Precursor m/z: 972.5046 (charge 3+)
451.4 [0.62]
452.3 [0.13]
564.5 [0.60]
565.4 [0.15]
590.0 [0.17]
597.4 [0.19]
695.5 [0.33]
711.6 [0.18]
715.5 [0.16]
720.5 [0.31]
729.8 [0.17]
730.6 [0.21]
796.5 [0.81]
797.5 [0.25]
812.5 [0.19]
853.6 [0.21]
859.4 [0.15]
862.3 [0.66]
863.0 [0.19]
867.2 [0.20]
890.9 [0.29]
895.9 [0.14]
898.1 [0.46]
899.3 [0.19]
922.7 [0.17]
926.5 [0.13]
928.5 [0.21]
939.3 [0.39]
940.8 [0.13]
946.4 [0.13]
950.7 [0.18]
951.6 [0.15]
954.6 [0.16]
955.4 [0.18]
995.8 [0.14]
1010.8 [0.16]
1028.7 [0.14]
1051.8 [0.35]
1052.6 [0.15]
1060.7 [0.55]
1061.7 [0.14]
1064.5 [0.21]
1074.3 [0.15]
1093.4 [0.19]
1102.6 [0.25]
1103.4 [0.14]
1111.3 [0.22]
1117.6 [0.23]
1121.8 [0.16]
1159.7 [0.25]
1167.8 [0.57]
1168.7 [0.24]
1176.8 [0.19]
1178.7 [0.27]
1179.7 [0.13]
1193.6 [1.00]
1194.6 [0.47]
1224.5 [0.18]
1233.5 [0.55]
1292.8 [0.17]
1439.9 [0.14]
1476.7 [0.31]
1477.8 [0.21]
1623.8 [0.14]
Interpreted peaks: 451.4 (y1), 452.3 (y1 M+1), 564.5 (y2), 565.4 (y2 M+1), 590.0 (y8²⁺), 695.5 (y3), 711.6 (y10-H2O²⁺), 720.5 (y10²⁺), 796.5 (y4), 797.5 (y4 M+1), 812.5 (b11²⁺), 862.3 (y13²⁺), 898.1 (b13²⁺), 926.5 (y14²⁺), 946.4 (b14²⁺), 950.7 (b5), 1051.8 (b16-H2O²⁺), 1060.7 (b16²⁺), 1064.5 (b6), 1111.3 (b17²⁺), 1167.8 (b18-H2O²⁺), 1176.8 (b18²⁺), 1178.7 (y8), 1179.7 (y8 M+1), 1193.6 (b7), 1194.6 (b7 M+1), 1233.5 (b19²⁺), 1292.8 (y9), 1439.9 (y10), 1476.7 (b10), 1477.8 (b10 M+1), 1623.8 (b11)
Proposed sequence: [+304.2071]-VWNDMNEPSVFNGPEVTMLK[+304.2071] [0.99]
PTMs: a TMTpro tag on the N-terminus and a TMTpro tag on K20
Formula: C118[13C]14H205N27[15N]4O38S2
Theoretical neutral mass: 2914.4854 Da
Mass error: +2.2 ppm
Intensity explained: 64%
Backbone bonds with an ion: 12 of 19
Protein: Neutral alpha-glucosidase AB (GANAB, Q14697)
Location: 539-558
Organism: Homo sapiens
Observed mass: 2914.492 Da
Cleavage: one end was not made by the enzyme

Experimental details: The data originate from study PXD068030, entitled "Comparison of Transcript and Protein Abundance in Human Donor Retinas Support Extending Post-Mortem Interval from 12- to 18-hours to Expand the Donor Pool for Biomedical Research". Species sampled: Homo sapiens. Sample details: material: retina (macular punch inferior to fovea); mixed in multiplex: post-mortem interval 12 h and 18 h, 7 donors; fraction: high pH fraction 29% acetonitrile. Cleavage enzyme: trypsin. Spectra were recorded on Orbitrap Eclipse using CID fragmentation. Fragment m/z values are accurate only to about 0.5.